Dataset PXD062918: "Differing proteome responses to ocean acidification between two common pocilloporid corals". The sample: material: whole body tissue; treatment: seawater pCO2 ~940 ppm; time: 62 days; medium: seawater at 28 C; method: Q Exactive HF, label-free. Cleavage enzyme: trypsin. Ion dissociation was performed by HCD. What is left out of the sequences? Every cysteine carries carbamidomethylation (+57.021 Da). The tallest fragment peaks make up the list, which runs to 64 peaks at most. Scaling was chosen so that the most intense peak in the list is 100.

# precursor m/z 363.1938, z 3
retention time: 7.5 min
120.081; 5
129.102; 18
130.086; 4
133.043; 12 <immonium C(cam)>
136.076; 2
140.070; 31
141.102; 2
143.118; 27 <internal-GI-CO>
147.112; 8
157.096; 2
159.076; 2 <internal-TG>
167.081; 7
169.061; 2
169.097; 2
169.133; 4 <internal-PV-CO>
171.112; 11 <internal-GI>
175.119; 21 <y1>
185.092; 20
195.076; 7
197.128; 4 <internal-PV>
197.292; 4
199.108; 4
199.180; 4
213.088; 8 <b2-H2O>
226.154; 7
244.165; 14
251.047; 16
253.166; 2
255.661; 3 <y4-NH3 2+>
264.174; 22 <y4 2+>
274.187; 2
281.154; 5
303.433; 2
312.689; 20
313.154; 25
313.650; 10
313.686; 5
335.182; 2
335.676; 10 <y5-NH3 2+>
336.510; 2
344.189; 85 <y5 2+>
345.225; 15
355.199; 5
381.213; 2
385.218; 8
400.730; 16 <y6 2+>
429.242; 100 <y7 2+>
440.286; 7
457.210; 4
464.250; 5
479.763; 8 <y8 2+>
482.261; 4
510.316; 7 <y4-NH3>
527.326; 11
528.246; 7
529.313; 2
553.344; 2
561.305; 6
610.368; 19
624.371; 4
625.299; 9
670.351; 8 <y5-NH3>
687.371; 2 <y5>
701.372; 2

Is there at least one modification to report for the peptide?
Negative.

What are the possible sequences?
ETGICPVRR
ID confidence: 99%